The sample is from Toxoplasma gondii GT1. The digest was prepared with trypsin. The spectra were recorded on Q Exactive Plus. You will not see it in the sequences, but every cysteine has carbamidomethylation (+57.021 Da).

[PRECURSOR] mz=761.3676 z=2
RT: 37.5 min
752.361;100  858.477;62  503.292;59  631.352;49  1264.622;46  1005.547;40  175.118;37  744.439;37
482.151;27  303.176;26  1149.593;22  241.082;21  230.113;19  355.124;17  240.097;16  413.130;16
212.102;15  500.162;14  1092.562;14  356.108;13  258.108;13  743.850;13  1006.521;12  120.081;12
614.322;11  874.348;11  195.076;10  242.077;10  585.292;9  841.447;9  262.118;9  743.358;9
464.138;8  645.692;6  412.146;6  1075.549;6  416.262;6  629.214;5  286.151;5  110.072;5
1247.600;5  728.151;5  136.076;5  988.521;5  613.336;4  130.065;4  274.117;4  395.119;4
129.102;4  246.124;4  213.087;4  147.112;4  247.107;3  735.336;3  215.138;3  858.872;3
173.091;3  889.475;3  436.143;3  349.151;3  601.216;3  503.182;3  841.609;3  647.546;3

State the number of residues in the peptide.
Its length is 13 residues.

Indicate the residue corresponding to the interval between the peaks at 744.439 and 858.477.
The observed gap, 114.038, agrees with the residue mass of asparagine (N), 114.043.

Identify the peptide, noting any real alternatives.
  QEDGSFNLQSIQR, high, 99%

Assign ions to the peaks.
752.36: precursor-H2O++; 858.48: y7; 503.29: y4; 631.35: y5; 1264.62: y11; 1005.55: y8; 175.12: y1; 744.44: y6; 303.18: y2; 1149.59: y10; 241.08: b2-NH3; 230.11: a2; 355.12: b3-H2O; 240.10: b2-H2O; 413.13: b4-NH3; 500.16: b5-NH3; 356.11: b3-NH3; 258.11: b2; 120.08: Imm-F; 614.32: y5-NH3; 874.35: b8-NH3; 841.45: y7-NH3; 262.12: internal-FN; 412.15: b4-H2O; 1075.55: y9-NH3; 416.26: y3; 286.15: y2-NH3; 1247.60: y11-NH3; 988.52: y8-NH3; 613.34: y5-H2O; 349.15: internal-SFN